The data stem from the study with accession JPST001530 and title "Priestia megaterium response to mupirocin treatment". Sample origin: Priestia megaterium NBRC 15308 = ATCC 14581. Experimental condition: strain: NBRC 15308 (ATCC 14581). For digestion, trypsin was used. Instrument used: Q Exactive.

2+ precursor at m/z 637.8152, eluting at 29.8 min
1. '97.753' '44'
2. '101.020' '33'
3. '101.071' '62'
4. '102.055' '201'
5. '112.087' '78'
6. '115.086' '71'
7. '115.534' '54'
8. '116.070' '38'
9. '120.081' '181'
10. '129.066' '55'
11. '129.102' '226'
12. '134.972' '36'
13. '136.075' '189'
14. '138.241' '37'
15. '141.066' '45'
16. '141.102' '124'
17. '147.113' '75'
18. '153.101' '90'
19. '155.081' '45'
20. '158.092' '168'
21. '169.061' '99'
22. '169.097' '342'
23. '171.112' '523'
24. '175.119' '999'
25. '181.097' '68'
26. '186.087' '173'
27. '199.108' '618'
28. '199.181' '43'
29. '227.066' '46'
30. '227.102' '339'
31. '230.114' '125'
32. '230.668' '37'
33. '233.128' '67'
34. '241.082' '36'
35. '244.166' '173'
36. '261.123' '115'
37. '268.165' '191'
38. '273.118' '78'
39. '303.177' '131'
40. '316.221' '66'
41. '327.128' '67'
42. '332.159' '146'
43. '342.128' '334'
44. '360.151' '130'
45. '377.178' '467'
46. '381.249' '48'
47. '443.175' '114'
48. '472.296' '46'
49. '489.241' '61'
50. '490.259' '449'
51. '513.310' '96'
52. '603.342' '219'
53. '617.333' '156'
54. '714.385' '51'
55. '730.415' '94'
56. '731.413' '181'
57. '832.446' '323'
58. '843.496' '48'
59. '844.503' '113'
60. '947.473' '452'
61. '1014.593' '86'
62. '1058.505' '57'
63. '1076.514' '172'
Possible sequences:
- TPEDTQIISDR (0.99)
Error: +0.7 ppm
Share of listed intensity explained: 60%
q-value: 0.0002
Source protein: Arginine repressor (argR, A0A0B6ATY5)
Location: 134-144
Protein's organism: Priestia megaterium
Identified fragments: y1 = 175.119; b2 = 199.108; a2 = 171.112; y3 = 377.178; y8 = 947.473; y4 = 490.259; internal-PE = 227.102; internal-PED = 342.128; y7 = 832.446; y5 = 603.342; E immonium = 102.055; y9 = 1076.514; y1-NH3 = 158.092; y3-NH3 = 360.151; internal-TQ = 230.114; b4 = 443.175; y2-NH3 = 273.118; R-NH3 immonium = 112.087; b2-H2O = 181.097; Q immonium = 101.071; y9-H2O = 1058.505; y6-NH3 = 714.385